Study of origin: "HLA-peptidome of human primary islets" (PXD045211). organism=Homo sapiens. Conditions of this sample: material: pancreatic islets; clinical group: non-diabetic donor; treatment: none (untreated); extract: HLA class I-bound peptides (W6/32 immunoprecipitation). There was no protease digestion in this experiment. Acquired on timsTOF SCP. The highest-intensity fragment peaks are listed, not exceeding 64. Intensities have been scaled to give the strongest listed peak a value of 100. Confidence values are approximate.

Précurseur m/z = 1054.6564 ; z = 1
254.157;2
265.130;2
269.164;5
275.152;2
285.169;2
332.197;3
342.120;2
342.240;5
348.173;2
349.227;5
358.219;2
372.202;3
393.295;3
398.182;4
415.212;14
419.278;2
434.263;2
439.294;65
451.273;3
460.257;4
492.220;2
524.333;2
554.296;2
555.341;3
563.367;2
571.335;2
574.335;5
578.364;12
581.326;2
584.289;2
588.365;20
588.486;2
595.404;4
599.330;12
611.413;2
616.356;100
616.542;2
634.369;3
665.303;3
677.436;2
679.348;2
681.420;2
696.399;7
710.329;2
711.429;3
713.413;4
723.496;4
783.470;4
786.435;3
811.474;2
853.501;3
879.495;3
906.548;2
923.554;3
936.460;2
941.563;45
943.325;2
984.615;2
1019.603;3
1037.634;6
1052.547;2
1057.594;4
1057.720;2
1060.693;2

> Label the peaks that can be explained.
285.169 (internal-QR), 332.197 (b3), 342.240 (y3), 439.294 (y4), 460.257 (b4), 578.364 (y5-NH3), 588.365 (a5), 595.404 (y5), 599.330 (b5-NH3), 616.356 (b5), 713.413 (b6), 853.501 (y7-NH3), 923.554 (b8), 1037.634 (precursor-NH3)

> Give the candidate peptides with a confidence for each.
ALFQRPPLI
Conf.: 0.98